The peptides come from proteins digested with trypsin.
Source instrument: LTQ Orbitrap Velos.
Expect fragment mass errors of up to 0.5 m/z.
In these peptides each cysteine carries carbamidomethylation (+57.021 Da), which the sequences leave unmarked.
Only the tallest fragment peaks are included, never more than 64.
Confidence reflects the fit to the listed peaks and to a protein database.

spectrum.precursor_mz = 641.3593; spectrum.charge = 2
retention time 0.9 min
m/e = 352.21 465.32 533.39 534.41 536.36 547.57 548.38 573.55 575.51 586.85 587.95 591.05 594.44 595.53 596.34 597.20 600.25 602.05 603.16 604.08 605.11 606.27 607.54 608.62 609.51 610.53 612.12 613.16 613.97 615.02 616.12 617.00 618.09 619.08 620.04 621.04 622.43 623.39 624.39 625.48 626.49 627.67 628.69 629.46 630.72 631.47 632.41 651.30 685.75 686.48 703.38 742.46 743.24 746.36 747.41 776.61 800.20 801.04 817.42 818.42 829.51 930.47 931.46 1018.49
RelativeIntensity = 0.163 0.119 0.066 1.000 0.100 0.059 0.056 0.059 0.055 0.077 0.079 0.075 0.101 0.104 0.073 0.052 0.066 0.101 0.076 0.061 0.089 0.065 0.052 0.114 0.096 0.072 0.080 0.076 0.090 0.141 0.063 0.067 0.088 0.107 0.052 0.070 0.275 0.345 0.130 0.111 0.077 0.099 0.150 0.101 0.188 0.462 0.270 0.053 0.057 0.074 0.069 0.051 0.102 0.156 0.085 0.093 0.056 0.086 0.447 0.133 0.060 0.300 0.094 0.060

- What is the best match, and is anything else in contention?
  #1 TLHLADETLIR (99%)

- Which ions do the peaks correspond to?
  y5 at 631.47; y6 at 746.36; y7 at 817.42; y8 at 930.47; y9²⁺ at 534.41; b3 at 352.21; b4 at 465.32; b5 at 536.36; b6 at 651.30; a6 at 623.39; y6 M+1 at 747.41; y7 M+1 at 818.42; y8 M+1 at 931.46

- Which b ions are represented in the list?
  b3, b4, b5 and b6.

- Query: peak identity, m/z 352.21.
  Peak m/z 352.21 -> b3: the first 3 residues (TLH), charge 1+.